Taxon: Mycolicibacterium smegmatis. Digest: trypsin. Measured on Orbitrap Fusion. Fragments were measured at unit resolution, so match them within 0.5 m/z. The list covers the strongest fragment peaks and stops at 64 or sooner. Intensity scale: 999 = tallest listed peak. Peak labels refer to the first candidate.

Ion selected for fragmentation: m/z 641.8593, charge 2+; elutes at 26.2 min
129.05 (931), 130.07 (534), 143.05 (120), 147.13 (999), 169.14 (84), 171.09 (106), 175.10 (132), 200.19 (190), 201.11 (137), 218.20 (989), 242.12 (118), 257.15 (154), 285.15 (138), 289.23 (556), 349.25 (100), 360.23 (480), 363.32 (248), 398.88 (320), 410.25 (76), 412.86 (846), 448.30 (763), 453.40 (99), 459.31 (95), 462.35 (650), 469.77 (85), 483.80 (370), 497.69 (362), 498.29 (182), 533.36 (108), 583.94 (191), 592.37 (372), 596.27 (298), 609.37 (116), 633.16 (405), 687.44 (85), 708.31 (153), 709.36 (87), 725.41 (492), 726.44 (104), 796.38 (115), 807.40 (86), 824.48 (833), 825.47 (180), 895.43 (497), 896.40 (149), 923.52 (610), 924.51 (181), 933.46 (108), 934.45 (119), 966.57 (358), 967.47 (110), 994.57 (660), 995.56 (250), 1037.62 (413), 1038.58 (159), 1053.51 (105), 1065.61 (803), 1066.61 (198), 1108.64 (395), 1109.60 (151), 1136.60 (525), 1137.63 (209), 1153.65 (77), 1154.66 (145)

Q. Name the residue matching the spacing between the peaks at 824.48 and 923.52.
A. The separation is 99.04, consistent with valine (V) at residue mass 99.07.

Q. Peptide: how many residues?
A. Residues: 13.

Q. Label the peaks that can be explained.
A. y1-H2O 129.05, y1 147.13, a2 169.14, y2-H2O 200.19, y2 218.20, y3 289.23, y4 360.23, b7++ 363.32, b4 410.25, b8++ 412.86, a5 or b9-H2O++ 453.40, y5 459.31, b9++ 462.35, b11++ 533.36, y12++ 592.37, b6 596.27, precursor-H2O++ 633.16, y7 687.44, b7-NH3 708.31, b7-NH3 isotope 709.36, b7 725.41, b7 isotope 726.44, b8-NH3 807.40, b8 824.48, b8 isotope 825.47, b9 923.52, b9 isotope 924.51, b10 994.57, b10 isotope 995.56, b11 1065.61, b11 isotope 1066.61, b12 1136.60, b12 isotope 1137.63

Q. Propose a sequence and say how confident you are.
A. VPGRADEVVAAAK (prob. 99%)